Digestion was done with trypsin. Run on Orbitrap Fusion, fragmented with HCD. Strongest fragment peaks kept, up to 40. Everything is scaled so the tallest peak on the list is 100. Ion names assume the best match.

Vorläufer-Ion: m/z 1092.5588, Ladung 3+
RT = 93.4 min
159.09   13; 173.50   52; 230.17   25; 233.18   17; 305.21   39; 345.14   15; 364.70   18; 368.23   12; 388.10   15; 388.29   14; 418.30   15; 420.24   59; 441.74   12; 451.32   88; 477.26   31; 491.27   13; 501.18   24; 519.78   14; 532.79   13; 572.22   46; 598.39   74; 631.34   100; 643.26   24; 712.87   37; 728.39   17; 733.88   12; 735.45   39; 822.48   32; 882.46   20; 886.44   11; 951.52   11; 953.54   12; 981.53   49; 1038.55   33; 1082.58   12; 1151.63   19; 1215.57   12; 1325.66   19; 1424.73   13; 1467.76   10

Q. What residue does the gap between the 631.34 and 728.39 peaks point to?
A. The spacing comes out at 97.05. That corresponds to proline (P), residue mass 97.05.

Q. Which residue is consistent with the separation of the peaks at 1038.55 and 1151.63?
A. The distance between the peaks is 113.08, which fits the residue mass of leucine or isoleucine (L/I), 113.08.

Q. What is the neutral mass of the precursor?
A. 3274.655 Da, the result of (m/z minus 1.00728) times 3.

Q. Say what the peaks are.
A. 451.32 is y1; 598.39 is y2; 735.45 is y3; 368.23 is y3^2+; 822.48 is y4; 951.52 is y5; 1038.55 is y6; 519.78 is y6^2+; 1151.63 is y7; 733.88 is y9^2+; 420.24 is b1; 477.26 is b2; 631.34 is b4; 728.39 is b5; 882.46 is b7; 981.53 is b8; 1082.58 is b9; 1325.66 is b11; 1424.73 is b12; 953.54 is a8; 345.14 is int. TEN; 159.09 is W immonium; 305.21 is cleaved tag

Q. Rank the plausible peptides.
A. [+304.2071]-DGPGPPGVTENVGQSLWEISESHFK[+304.2071] - highly likely, 90%

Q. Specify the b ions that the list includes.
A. b1, b2, b4, b5, b7, b8, b9, b11 and b12.

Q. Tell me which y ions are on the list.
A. y1, y2, y3, y4, y5, y6, y7 and y9.

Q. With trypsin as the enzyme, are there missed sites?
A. No missed cleavages.

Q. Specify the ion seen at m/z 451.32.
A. Ion y1 is the peak at m/z 451.32: the last residue (K), charge 1+.